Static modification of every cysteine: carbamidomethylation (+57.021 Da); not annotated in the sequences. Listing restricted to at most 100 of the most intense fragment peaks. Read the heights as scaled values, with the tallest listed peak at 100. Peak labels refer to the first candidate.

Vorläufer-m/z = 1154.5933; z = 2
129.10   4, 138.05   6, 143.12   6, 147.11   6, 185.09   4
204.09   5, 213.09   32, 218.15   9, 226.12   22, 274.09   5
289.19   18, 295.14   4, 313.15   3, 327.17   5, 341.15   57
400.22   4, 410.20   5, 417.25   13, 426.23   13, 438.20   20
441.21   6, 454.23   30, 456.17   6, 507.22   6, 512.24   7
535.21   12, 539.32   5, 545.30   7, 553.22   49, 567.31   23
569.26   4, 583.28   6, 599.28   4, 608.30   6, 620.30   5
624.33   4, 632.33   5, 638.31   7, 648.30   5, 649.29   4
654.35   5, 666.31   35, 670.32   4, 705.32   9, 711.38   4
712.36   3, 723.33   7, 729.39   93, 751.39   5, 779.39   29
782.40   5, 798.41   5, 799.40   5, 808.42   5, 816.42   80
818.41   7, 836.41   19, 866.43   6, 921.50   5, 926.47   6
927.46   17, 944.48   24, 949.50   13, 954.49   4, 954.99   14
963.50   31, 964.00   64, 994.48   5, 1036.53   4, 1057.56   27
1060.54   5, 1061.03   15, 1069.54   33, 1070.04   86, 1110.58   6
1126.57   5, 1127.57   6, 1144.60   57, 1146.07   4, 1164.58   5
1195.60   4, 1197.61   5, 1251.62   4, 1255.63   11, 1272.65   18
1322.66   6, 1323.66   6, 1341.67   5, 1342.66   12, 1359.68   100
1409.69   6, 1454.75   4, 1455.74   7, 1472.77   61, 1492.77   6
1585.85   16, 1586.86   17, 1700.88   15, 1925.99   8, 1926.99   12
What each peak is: y1-H2O (129.10) | a2 (143.12) | y1 (147.11) | int SP (185.09) | int PD (213.09) | y2 (218.15) | int PQ (226.12) | y3 (289.19) | int QSP-H2O (295.14) | int QSP (313.15) | int DPQ (341.15) | y4-NH3 (400.22) | y4 (417.25) | int LQSP (426.23) | int PDPQ (438.20) | int PSQQ (441.21) | int PQDI (454.23) | int DPQD (456.17) | int PSQQA (512.24) | y5 (545.30) | int PDPQD (553.22) | int PQDII (567.31) | int PSQQAA (583.28) | b6 (608.30) | y6 (632.33) | int PQDIIS (654.35) | int PDPQDI (666.31) | b7-H2O (705.32) | y7-H2O (711.38) | y7-NH3 (712.36) | b7 (723.33) | y7 (729.39) | y8-H2O (798.41) | y8-NH3 (799.40) | a8 (808.42) | y8 (816.42) | b8-H2O (818.41) | b8 (836.41) | a9 (921.50) | y9-H2O (926.47) | y9-NH3 (927.46) | y9 (944.48) | b9 (949.50) | y18-H2O^2 (954.49) | y18-NH3^2 (954.99) | y18^2 (963.50) | y18^2 iso1 (964.00) | b10 (1036.53) | y10 (1057.56) | y20-H2O^2 (1060.54) | y20-NH3^2 (1061.03) | y20^2 (1069.54) | y11-H2O (1126.57) | y11-NH3 (1127.57) | y11 (1144.60) | precursor-NH3^2 (1146.07) | b11 (1164.58) | b12 (1251.62) | y12-NH3 (1255.63) | y12 (1272.65) | y13-H2O (1341.67) | y13-NH3 (1342.66) | y13 (1359.68) | y14-H2O (1454.75) | y14-NH3 (1455.74) | y14 (1472.77) | b14 (1492.77) | y15 (1585.85) | y15 iso1 (1586.86) | y16 (1700.88) | y18 (1925.99) | y18 iso1 (1926.99)
Peptide: GLPDPQDIISQSLQSPSQQAAK 99%
Mods: none | Molecular formula: C98H162N28O36 | Error: +0.6 ppm | Bonds covered: 18 of 21 | From protein: Teneurin-3 (TENM3, Q9P273) | Location: 814-835 | Precursor neutral mass: 2307.172 Da | Residues the ladder does not order: G1-L2, P3-D4, P5-Q6

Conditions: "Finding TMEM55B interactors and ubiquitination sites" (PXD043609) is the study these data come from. The sample was taken from Homo sapiens. Recorded for this sample: strain: U2OS; material: cells; genotype: overexpression of TMEM55B-GFP; extract: GFP immunoprecipitation, gel bands. enzyme=trypsin. Fragmentation by HCD; spectra measured on Orbitrap Fusion Lumos.